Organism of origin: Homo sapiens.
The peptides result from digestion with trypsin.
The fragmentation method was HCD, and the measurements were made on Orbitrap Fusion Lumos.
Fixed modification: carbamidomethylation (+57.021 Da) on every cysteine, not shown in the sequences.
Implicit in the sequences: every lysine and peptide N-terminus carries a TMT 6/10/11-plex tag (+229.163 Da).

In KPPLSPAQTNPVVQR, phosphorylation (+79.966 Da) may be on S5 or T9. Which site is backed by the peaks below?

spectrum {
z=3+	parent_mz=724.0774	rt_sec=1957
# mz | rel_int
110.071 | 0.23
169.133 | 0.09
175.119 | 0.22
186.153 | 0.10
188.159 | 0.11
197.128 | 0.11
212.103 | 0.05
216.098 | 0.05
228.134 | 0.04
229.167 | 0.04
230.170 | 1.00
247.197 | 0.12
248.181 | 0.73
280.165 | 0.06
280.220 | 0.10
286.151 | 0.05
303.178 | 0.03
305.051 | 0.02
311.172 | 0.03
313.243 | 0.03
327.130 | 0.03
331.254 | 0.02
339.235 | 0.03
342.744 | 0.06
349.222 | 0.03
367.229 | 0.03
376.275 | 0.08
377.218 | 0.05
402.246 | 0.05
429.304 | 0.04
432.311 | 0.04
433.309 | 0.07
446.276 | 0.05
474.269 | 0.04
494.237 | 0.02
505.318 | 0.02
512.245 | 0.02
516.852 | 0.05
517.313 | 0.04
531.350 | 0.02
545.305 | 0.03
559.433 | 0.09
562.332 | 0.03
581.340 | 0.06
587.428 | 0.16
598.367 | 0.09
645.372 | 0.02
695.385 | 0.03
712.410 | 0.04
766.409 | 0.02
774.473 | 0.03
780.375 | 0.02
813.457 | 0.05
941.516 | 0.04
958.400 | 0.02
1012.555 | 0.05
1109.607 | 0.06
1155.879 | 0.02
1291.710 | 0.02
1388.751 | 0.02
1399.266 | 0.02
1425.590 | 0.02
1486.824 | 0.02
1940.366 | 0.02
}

y7 at 813.457, y9 at 1012.555 and y10 at 1109.607 will fit S5 but will not fit T9. Modified at S5: KPPLS(+79.97)PAQTNPVVQR.

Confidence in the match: 99%
Matched peaks:
ion	m/z
y1	175.12
y2	303.18
y3	402.25
y5	598.37
y6	712.41
y7	813.46
y8	941.52
y9	1012.56
y10	1109.61
b1	587.43
b2^2+	342.74
y2-NH3	286.15
y5-NH3	581.34
y6-NH3	695.39
y12-H3PO4	1291.71
y13-H3PO4	1388.75
a1	559.43
internal-NPV	311.17
internal-PAQTN	512.25
whole tag	230.17